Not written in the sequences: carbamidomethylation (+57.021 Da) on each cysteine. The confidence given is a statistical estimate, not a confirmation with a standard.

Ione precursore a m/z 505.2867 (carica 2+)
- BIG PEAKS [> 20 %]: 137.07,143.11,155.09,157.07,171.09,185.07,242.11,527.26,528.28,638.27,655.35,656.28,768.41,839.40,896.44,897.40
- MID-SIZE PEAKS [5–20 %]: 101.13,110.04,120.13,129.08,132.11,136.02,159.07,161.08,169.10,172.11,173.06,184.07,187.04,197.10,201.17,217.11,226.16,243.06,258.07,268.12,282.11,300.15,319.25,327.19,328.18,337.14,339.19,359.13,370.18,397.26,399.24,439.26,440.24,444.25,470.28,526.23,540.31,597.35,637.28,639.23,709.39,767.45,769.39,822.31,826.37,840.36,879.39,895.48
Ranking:
  IGALQGAVDR(+10) [very strong]
Modifications: a heavy SILAC label on R10
Molecular formula: C36[13C]6H74N10[15N]4O14
Calculated mass: 1008.5592 Da
Cleavages seen: 9 of 9
Precursor neutral mass: 1008.559 Da
Peak identities: 143.11 [a2], 171.09 [b2], 185.07 [y1], 242.11 [b3], 282.11 [y2-H2O], 300.15 [y2], 327.19 [a4], 337.14 [b4-H2O], 399.24 [y3], 470.28 [y4], 527.26 [y5], 528.28 [y5 iso1], 540.31 [b6], 637.28 [y6-H2O], 638.27 [y6-NH3], 639.23 [y6-NH3 iso1], 655.35 [y6], 656.28 [y6 iso1], 768.41 [y7], 769.39 [y7 iso1], 839.40 [y8], 840.36 [y8 iso1], 879.39 [y9-NH3], 896.44 [y9], 897.40 [y9 iso1]

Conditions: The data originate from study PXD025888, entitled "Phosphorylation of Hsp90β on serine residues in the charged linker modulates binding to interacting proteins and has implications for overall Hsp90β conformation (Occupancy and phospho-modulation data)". Sample organism: Homo sapiens. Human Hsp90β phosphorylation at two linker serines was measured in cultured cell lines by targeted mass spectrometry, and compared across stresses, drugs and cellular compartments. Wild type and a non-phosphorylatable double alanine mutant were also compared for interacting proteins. These spectra were measured on Orbitrap Fusion. MS2 resolution: low (0.5 m/z tolerance).